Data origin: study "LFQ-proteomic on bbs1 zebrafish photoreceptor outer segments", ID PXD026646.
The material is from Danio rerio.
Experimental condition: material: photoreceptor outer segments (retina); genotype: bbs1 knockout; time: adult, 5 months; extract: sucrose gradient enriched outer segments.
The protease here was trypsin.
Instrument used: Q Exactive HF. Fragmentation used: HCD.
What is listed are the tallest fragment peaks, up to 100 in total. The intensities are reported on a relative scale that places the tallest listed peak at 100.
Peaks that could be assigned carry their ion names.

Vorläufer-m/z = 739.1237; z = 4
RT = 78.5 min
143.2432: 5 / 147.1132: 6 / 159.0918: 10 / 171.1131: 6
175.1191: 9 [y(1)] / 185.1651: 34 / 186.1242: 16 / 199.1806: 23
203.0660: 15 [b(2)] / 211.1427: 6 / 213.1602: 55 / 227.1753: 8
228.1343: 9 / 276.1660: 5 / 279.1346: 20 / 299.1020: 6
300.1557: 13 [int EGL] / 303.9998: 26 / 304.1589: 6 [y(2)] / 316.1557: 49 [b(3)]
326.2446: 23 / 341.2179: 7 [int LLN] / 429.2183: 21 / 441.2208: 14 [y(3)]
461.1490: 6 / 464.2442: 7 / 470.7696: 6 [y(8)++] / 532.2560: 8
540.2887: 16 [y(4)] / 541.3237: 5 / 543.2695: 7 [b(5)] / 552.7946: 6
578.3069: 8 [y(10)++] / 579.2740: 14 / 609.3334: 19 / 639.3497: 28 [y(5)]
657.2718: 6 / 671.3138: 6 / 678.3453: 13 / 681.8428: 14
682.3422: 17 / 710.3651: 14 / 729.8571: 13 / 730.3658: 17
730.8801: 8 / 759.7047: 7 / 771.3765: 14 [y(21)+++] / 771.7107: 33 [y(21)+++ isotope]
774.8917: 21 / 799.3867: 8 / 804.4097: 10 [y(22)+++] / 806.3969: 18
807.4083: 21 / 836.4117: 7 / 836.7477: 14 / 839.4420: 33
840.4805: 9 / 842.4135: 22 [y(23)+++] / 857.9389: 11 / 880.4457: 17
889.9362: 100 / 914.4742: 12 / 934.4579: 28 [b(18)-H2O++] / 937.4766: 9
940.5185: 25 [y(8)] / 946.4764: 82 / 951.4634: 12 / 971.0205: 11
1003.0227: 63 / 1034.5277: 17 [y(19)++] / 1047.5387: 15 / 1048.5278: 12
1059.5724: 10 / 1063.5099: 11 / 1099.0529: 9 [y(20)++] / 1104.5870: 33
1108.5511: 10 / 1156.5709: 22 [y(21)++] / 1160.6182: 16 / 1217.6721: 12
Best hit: SDLLNVDEGLERPMSAASQTSIVVHER (confident)
Modified residues: none
Formula: C123H205N37O45S
Calculated monoisotopic mass: 2952.4611 Da
Precursor error: +1.6 ppm
Bonds covered: 14 of 26
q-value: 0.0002
Observed mass: 2952.466 Da
Likely interfering peptide: WELLQQVDTSTR, charge 2, m/z 738.38; its peaks: y(2) 276.1660, y(4) 464.2442, y(5) 579.2740, y(6) 678.3453, y(7) 806.3969, y(9) 1047.5387, y(10) 1160.6182